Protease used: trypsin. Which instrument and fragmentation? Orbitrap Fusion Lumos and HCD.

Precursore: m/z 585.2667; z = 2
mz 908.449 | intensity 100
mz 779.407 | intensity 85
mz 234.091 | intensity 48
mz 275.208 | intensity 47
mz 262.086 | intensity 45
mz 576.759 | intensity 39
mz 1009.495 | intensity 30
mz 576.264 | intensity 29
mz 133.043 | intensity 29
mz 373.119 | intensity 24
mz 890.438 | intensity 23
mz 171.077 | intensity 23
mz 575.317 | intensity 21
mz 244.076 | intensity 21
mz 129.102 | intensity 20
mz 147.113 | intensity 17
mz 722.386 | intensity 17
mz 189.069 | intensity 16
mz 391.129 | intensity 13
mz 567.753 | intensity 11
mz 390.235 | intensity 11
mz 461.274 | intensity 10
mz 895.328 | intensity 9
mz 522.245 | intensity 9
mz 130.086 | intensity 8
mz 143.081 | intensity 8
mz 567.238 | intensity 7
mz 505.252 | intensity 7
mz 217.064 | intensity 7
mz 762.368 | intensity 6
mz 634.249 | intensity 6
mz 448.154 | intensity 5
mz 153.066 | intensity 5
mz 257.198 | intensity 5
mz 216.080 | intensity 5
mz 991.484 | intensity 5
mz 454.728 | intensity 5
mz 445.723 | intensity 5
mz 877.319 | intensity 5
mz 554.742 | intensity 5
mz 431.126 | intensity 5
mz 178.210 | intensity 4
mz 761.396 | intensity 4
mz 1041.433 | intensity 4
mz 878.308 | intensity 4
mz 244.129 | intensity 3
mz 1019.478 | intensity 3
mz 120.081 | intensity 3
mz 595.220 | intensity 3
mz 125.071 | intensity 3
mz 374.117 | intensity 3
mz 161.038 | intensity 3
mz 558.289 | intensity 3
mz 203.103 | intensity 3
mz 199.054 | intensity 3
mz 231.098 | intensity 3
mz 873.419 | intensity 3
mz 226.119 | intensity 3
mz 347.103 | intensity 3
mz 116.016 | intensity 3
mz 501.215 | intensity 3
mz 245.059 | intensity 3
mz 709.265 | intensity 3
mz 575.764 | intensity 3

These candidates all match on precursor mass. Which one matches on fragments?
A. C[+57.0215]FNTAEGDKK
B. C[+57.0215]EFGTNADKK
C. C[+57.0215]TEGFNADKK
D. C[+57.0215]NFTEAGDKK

Option C: C[+57.0215]TEGFNADKK.

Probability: 99%
Labelled peaks:
120.081,Imm-F
129.102,y1-18
130.086,y1-17
133.043,a1
147.113,y1
203.103,int TE-28
231.098,int TE
234.091,a2
244.076,b2-18
244.129,int DK
257.198,y2-18
262.086,b2
275.208,y2
373.119,b3-18
390.235,y3
391.129,b3
445.723,y8-18^2+
448.154,b4
454.728,y8^2+
461.274,y4
505.252,y9^2+
558.289,y5-17
575.317,y5
576.264,prec-18^2+
576.759,prec-17^2+
595.220,b5
709.265,b6
722.386,y6
761.396,y7-18
779.407,y7
877.319,b8-18
878.308,b8-17
890.438,y8-18
895.328,b8
908.449,y8
991.484,y9-18
1009.495,y9